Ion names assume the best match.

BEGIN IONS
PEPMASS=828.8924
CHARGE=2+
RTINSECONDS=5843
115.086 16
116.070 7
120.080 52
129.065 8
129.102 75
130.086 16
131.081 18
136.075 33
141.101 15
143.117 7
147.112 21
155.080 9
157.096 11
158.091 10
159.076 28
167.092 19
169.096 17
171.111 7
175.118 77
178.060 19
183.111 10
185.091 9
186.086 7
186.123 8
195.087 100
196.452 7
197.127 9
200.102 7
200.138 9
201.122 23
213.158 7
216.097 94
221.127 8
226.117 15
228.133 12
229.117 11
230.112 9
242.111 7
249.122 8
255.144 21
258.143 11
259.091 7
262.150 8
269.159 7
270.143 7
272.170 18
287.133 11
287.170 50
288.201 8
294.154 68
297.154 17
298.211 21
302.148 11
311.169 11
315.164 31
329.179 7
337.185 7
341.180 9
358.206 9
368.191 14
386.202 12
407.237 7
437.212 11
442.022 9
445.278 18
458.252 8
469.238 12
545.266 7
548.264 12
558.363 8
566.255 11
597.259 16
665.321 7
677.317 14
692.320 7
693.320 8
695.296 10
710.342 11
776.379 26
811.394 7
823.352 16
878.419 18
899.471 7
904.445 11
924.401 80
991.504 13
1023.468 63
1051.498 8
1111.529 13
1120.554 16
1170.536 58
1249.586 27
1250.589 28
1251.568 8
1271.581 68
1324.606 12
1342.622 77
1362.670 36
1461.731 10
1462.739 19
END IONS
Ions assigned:
175.118	y(1) +R
437.212	y(3) +FD
566.255	y(4) +E
695.296	y(5) +E
823.352	y(6) +Q
924.401	y(7) +T
1023.468	y(8) +V
1170.536	y(9) +F
1271.581	y(10) +T
1342.622	y(11) +A
159.076	b(2) +SA
216.097	b(3) +G
315.164	b(4) +V
386.202	b(5) +A
158.091	y(1)-17
1324.606	y(11)-18
297.154	b(4)-18
368.191	b(5)-18
469.238	b(6)-18
131.081	a(2)
287.170	a(4)
358.206	a(5)
129.065	int(AG)
129.102	int(GV-28)
143.117	int(VA-28)
157.096	int(GV)
171.111	int(VA)
183.111	int(VT-18)
201.122	int(VT)
221.127	int(TF-28)
228.133	int(AGV)
230.112	int(TQ)
249.122	int(TF)
259.091	int(EE)
311.169	int(VTQ-18)
329.179	int(VTQ)
120.080	Imm-F
ID: SAGVATFVTQEEFDR, probability 90%
Modified residues: none; Elemental formula: C72H109N19O26; Theoretical neutral mass: 1655.7791 Da; Error: -5.3 ppm; Cleavages seen: 12 of 14; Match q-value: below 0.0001; Protein's organism: Sparus aurata; Precursor neutral mass: 1655.770 Da
Probably mixed in: GHVIEEISVMGTPMR, charge 2, m/z 828.41; its peaks: b(2) 195.087, b(3) 294.154, b(4) 407.237, b(6) 665.321, y(6) 692.320, y(8) 878.419, y(9) 991.504, y(11) 1249.586, y(12) 1362.670, y(13) 1461.731

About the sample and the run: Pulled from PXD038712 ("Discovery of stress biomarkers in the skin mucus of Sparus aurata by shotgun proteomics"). The sample is from Sparus aurata. Skin mucus diluted, solubilised with DTT/EDTA buffer, cleaned up with a 2D clean-up kit, SP3 preparation, trypsin/LysC digestion; nanoLC C18 (50 cm) on Q Exactive, positive DDA top-10 HCD. Sample conditions: material: skin mucus; treatment: hypoxia. Digest: trypsin. The peptides were measured on Q Exactive.